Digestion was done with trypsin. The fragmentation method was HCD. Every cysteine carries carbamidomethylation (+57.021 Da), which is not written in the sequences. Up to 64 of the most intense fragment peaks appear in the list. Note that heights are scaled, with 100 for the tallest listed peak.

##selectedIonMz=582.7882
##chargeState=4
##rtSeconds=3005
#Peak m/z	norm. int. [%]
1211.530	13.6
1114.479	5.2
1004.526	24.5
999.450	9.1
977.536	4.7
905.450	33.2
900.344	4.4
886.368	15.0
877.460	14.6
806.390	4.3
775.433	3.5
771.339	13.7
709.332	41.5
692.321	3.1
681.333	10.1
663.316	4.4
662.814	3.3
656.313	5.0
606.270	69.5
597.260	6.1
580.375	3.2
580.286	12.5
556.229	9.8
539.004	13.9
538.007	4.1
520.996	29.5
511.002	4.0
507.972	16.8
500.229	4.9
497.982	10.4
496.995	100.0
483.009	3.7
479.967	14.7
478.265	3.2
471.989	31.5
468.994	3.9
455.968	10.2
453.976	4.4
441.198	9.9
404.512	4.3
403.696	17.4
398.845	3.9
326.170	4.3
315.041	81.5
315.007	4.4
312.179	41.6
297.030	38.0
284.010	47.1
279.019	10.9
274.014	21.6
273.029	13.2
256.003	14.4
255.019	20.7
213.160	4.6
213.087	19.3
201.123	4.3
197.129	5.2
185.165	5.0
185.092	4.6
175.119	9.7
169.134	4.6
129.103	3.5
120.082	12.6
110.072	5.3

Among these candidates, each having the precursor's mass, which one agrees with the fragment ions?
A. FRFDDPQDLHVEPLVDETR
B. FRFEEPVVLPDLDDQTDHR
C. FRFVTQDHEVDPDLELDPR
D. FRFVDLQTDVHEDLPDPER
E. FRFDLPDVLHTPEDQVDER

The answer is B, FRFEEPVVLPDLDDQTDHR.

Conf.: 99%
Marked peaks:
immonium H 110.072
immonium F 120.082
y1 175.119
y2 312.179
internal EPV 326.170
b6^2+ 403.696
y10^3+ 404.512
internal PDLD 441.198
y8^2+ 500.229
internal PDLDD 556.229
b4 580.286
y10-18^2+ 597.260
y10^2+ 606.270
y5 656.313
y11^2+ 662.814
y11^2+ iso1 663.316
a5 681.333
b5 709.332
y6 771.339
b6 806.390
a7 877.460
y7 886.368
b7 905.450
y8 999.450
b8 1004.526
y9 1114.479
y10 1211.530